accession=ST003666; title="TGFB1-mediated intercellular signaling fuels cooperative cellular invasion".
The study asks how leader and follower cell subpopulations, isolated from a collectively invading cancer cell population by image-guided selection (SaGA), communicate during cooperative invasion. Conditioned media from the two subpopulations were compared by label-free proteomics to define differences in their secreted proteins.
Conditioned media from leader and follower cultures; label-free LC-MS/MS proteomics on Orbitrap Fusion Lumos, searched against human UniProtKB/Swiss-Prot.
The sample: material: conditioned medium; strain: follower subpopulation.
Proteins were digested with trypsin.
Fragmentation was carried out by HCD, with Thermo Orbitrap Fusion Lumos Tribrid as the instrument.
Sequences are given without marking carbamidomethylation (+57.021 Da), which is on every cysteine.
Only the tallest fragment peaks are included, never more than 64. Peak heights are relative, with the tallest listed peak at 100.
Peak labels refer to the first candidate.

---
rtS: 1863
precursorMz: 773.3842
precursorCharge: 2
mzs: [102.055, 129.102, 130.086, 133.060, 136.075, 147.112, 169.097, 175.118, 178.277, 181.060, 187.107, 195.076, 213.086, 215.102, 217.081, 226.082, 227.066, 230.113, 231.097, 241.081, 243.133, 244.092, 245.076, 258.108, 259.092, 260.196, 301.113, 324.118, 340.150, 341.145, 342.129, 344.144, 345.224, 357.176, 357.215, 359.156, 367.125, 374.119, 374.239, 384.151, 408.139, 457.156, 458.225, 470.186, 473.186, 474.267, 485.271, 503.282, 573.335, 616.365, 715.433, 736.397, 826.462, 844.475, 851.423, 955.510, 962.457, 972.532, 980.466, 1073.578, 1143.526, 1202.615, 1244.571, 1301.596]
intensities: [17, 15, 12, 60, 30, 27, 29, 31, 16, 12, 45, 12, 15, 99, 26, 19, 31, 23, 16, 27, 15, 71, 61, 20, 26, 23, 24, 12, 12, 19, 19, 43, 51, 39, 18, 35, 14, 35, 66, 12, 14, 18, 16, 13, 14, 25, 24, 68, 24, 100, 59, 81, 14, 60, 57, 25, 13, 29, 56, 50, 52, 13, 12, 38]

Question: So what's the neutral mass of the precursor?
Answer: It is 1544.754 Da, since (m/z − 1.00728) × 2 gives that value.

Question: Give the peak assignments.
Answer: 616.365 = y5, 215.102 = b2, 503.282 = y4, 374.239 = y3, 844.475 = y7, 715.433 = y6, 1073.578 = y9, 187.107 = a2, 344.144 = b3, 357.176 = int. QEV, 359.156 = int. ETQ, 374.119 = int. DEE, 972.532 = y8, 147.112 = y1, 955.510 = y8-NH3, 485.271 = y4-H2O, 260.196 = y2, 341.145 = int. ETQ-H2O, 357.215 = y3-NH3, 102.055 = immonium E, 458.225 = int. TQEV, 129.102 = y1-H2O, 473.186 = b4, 826.462 = y7-H2O, 1202.615 = y10, 130.086 = y1-NH3

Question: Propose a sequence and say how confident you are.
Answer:
  VDEETQEVLENLK [99%]
Probable second peptide in the scan: DQGTYEDYVEGLR [z=2] - 175.118 = y1, 244.092 = b2, 301.113 = b3, 345.224 = y3, 474.267 = y4, 573.335 = y5, 736.397 = y6, 851.423 = y7, 980.466 = y8, 1143.526 = y9, 1244.571 = y10, 1301.596 = y11